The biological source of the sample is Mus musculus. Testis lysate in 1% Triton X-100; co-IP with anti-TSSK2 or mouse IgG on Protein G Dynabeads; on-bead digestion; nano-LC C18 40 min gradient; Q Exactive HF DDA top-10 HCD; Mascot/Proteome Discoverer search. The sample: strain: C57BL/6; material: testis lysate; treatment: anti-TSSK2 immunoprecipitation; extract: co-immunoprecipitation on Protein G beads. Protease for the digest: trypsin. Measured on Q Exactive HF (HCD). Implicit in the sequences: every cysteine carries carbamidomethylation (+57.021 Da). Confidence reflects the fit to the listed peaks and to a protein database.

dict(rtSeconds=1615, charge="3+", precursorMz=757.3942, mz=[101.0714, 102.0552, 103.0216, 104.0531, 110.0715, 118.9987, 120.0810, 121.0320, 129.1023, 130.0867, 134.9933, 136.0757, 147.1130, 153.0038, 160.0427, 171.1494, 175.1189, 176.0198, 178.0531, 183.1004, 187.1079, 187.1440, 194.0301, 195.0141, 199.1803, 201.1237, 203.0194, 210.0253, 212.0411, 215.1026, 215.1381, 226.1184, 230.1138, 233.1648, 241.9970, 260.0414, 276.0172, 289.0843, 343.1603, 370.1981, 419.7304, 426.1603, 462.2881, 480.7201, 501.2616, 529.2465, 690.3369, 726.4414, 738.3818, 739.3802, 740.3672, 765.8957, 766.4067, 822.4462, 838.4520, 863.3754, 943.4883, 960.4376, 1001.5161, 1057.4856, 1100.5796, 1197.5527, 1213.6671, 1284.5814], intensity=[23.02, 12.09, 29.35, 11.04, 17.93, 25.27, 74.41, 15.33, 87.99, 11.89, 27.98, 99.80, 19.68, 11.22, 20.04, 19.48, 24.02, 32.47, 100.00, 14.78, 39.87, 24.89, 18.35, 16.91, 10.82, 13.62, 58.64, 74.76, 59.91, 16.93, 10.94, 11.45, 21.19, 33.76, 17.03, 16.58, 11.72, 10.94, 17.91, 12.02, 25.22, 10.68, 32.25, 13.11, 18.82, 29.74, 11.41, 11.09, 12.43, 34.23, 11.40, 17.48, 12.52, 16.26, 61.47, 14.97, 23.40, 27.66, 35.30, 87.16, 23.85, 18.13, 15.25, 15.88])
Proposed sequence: unassigned